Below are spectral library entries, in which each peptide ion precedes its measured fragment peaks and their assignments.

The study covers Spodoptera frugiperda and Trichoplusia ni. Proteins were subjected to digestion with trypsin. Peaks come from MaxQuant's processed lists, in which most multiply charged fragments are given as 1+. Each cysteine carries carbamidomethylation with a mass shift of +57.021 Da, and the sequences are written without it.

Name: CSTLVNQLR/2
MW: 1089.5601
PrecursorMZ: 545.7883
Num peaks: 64
110.072 100
111.056 9
120.081 43
129.066 14
129.102 58
130.087 36
133.043 33 a1
136.076 14
145.097 9
147.113 48
157.061 16
157.134 12
158.092 9 y1-NH3
169.133 7
173.092 13
175.054 10
175.119 45 y1
185.165 7
187.144 13
197.129 15
202.065 7
203.048 7
204.134 27
209.106 9
215.139 23
220.075 30 a2
226.118 8
229.117 7
230.060 10 b2-H2O
233.128 21
242.150 7
243.110 7
248.070 22 b2
260.197 16
262.140 10
268.165 25
276.167 23
288.203 11 y2
313.096 8
317.218 29
324.112 34
331.107 34 b3-H2O
349.118 18 b3
352.107 69
395.152 7
416.262 11 y3
423.145 40
432.248 7
513.302 19
530.306 48 y4
536.230 11
574.283 8
599.390 8
629.373 70 y5
742.458 43 y6
825.437 7
832.453 14
843.505 58 y7
930.537 21 y8
953.484 10
971.522 10
1066.560 7
1082.564 17
1212.675 8
Confidence in the match: almost certain, 99%